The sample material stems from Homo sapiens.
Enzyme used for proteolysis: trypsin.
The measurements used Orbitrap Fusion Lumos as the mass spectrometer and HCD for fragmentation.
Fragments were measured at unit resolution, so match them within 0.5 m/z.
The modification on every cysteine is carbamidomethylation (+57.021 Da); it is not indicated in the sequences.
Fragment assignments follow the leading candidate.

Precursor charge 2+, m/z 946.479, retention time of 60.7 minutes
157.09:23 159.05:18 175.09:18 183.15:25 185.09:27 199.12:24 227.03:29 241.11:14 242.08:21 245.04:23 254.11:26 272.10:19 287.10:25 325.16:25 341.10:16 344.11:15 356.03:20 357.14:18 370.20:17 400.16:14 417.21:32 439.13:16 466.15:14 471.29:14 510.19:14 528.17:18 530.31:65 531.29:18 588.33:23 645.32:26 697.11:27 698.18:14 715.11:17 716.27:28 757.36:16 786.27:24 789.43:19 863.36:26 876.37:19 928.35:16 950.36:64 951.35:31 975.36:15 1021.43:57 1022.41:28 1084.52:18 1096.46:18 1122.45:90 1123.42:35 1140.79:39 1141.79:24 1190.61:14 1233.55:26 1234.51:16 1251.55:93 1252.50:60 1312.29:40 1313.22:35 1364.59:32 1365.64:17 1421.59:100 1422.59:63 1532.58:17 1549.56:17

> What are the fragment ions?
157.09	a2 or y1-H2O
175.09	y1
185.09	b2
254.11	b3-H2O
272.10	b3
325.16	b4-H2O
400.16	y4-NH3
417.21	y4
471.29	b5
510.19	b6-H2O
528.17	b6
530.31	y5
531.29	y5 M+1
645.32	y6
716.27	y7
863.36	y8
950.36	y9
951.35	y9 M+1
1021.43	y10
1022.41	y10 M+1
1122.45	y11
1123.42	y11 M+1
1233.55	y12-H2O
1251.55	y12
1252.50	y12 M+1
1364.59	y13
1365.64	y13 M+1
1421.59	y14
1422.59	y14 M+1
1532.58	b16 or y15-NH3
1549.56	y15

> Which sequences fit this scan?
AISAQGLETASFADLGGQR
Confidence: 99%

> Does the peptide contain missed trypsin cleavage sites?
It has none.

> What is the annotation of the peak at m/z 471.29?
The ion at m/z 471.29 is b5, corresponding to the first 5 residues (AISAQ), charge 1+.